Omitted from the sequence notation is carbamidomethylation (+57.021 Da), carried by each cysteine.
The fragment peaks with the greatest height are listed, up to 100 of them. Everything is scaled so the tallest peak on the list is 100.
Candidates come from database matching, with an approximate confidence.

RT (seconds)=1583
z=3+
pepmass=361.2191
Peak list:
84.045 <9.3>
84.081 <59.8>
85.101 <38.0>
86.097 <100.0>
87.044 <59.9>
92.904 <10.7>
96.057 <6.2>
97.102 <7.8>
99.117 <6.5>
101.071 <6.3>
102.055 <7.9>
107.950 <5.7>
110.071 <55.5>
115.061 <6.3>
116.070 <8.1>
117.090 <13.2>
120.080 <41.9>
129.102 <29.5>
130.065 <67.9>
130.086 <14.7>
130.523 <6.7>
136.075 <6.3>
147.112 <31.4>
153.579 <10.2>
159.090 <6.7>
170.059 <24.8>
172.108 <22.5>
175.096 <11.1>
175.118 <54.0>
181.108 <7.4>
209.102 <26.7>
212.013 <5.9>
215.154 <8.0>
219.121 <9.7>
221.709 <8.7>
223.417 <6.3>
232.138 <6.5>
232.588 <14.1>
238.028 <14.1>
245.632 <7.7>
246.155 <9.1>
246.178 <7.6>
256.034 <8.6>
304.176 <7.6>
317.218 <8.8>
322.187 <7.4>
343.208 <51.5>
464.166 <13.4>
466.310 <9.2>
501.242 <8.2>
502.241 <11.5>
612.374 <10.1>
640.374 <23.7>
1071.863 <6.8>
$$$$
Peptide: LRELAGVPAR (prob. 90%)
Molecular formula: C47H84N16O13
Error: -4.5 ppm
Source protein: Protein RecA (recA, A0A0K2GE94)
Location: 325-334
Species: Nitrospira moscoviensis
Order not shown by the fragments: L1-G6
Annotation: imm. L/I 86.097; y1 175.118; y3 343.208; b6 640.374; y3 2+ 172.108; imm. E-H2O 84.045; y2 246.155; imm. E 102.055

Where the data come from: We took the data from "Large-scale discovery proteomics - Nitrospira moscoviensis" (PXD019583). Sample: Nitrospira moscoviensis. Enzymatic digestion was performed using trypsin. Spectrometer: Q Exactive.